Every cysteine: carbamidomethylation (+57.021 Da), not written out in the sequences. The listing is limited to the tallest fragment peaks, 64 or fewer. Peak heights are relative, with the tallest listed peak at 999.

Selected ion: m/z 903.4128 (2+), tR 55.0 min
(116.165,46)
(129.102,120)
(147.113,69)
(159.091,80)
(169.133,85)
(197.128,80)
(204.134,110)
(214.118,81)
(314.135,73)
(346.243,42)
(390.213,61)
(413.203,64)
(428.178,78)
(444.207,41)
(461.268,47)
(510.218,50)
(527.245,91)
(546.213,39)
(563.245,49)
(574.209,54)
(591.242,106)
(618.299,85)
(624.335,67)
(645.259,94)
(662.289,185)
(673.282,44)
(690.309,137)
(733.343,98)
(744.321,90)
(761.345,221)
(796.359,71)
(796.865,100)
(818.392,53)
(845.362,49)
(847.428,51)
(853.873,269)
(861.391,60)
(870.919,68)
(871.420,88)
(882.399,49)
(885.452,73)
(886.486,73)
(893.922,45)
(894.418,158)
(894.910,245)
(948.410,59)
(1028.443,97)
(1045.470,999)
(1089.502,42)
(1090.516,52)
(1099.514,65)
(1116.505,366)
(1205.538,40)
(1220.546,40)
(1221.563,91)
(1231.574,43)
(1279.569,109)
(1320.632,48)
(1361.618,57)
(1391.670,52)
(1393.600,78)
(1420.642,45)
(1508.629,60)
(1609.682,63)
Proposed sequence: VPTDNYAPSGADNNWGK [secure]
Error: +5.2 ppm; Bond coverage: 13 of 16; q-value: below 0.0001; Residues the ladder does not order: G10-D12
Explained peaks: [(147.113, "y1"), (204.134, "y2"), (390.213, "y3"), (618.299, "y5"), (861.391, "y8"), (948.410, "y9"), (1045.470, "y10"), (1116.505, "y11"), (1279.569, "y12"), (1393.600, "y13"), (1508.629, "y14"), (1609.682, "y15"), (853.873, "y16++"), (197.128, "b2"), (413.203, "b4"), (527.245, "b5"), (690.309, "b6"), (761.345, "b7"), (129.102, "y1-H2O"), (1028.443, "y10-NH3"), (845.362, "y16-NH3++"), (510.218, "b5-NH3"), (673.282, "b6-NH3"), (744.321, "b7-NH3"), (169.133, "a2"), (314.135, "int(PTD)"), (428.178, "int(PTDN)"), (591.242, "int(PTDNY)"), (159.091, "immonium W")]

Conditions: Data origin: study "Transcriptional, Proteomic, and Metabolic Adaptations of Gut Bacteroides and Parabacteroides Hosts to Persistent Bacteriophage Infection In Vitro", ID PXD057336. Protein cleavage by trypsin. The measurements used Orbitrap Exploris 480 as the mass spectrometer and HCD for fragmentation.